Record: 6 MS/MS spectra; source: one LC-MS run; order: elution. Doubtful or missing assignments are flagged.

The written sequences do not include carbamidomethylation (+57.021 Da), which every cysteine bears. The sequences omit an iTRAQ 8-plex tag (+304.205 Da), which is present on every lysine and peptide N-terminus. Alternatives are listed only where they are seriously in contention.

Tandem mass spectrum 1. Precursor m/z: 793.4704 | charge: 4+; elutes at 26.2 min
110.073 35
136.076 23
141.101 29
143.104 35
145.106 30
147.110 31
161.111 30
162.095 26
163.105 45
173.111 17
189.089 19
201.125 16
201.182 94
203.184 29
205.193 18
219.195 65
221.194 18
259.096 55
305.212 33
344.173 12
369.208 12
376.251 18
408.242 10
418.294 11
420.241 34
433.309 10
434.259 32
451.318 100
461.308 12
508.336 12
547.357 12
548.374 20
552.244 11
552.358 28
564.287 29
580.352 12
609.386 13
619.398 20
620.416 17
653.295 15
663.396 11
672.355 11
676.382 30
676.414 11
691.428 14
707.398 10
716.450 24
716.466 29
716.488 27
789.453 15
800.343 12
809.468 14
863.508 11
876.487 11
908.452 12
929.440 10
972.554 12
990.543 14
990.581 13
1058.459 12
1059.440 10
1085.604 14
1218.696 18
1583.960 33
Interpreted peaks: -
Putative peptide: none found

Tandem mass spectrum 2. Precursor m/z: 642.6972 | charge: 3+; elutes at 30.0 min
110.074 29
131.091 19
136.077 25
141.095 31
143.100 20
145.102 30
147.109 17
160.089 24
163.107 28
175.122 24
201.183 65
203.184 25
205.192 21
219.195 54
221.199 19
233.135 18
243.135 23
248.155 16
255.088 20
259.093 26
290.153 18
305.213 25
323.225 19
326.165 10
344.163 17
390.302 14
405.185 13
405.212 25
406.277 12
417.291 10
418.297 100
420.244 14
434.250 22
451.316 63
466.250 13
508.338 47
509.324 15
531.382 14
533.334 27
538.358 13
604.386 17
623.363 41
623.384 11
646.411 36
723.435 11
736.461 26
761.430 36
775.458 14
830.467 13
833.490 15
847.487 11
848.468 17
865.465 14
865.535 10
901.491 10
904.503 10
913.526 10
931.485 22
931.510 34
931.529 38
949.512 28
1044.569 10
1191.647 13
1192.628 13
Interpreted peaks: y1 451.316, y2 508.338, b1 418.297, b2 531.382, b3 646.411, b4 761.430, b5 848.468, b6 949.512, b8 1191.647, y5-17 847.487, b5-18 830.467, b6-18 931.510, b7-18 1044.569, a1 390.302, cleaved tag 305.213
Putative peptide: ILDDSTLEINGK
Estimated confidence: highly likely
Chemical formula: C70[13C]14H144N20[15N]2O28
Calculated mass: 1925.0931 Da
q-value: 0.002

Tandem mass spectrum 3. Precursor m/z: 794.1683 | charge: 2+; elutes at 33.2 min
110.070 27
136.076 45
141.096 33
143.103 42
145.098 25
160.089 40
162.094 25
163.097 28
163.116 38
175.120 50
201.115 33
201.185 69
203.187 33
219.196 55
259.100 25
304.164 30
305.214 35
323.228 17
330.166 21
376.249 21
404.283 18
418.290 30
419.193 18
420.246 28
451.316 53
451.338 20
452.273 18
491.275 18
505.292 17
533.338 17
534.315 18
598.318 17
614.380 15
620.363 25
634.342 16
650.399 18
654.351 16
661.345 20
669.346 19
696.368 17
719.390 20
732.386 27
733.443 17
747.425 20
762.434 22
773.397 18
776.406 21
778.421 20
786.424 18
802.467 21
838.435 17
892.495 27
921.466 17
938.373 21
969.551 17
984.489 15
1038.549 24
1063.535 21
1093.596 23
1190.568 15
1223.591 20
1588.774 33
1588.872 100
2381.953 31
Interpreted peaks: -
Putative peptide: unknown

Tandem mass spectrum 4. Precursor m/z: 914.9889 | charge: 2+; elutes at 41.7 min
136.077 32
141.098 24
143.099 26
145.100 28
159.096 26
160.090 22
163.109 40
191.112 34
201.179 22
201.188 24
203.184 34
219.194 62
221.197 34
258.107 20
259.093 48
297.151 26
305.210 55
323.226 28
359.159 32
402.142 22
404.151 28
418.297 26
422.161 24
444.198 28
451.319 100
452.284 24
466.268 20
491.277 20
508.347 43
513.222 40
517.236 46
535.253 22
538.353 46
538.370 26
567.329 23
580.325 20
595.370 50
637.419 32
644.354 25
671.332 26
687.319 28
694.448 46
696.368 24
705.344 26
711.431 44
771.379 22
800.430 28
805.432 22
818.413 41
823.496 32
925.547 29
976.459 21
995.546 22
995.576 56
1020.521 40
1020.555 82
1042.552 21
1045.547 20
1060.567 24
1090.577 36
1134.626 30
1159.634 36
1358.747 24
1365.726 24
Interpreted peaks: -
Putative peptide: no reliable match

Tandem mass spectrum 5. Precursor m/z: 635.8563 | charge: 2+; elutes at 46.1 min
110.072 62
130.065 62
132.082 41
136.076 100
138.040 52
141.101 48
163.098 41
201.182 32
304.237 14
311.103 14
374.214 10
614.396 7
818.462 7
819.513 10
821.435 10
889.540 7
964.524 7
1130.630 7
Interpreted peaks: -
Putative peptide: none found

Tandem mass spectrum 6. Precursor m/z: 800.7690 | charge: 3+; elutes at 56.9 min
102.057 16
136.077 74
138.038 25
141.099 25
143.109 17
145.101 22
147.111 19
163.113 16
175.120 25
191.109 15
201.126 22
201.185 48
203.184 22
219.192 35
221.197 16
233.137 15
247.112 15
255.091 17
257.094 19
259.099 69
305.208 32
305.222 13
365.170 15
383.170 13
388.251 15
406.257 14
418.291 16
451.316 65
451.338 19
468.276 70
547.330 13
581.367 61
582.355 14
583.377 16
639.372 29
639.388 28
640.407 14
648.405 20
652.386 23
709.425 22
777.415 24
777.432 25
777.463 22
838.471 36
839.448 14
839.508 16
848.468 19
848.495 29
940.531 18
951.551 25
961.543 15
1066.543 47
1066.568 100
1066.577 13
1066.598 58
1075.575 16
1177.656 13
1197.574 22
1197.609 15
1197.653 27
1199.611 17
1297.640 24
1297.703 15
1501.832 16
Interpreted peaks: y1 451.316, y2 582.355, y3 639.388, y5 839.508, y6 940.531, b1 468.276, b2 581.367, b3 652.386, b4 709.425, b5 838.471, b6 951.551, b7 1066.568, b8 1197.609, Imm-Y 136.077
Putative peptide: YIAGELDMVYTSLGMK at M+1
Estimated confidence: highly likely
Chemical formula: C94[13C]14H175N23[15N]2O31S2
Calculated mass: 2398.2738 Da

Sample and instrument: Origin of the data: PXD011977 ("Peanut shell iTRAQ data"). Sample source (organism): Arachis hypogaea. The sample: run type: fraction series; material: shell; extract: high-pH reversed-phase peptide fraction; itraq channels: mixed treatment conditions. Proteins were proteolysed with trypsin. Data were collected on TripleTOF 5600.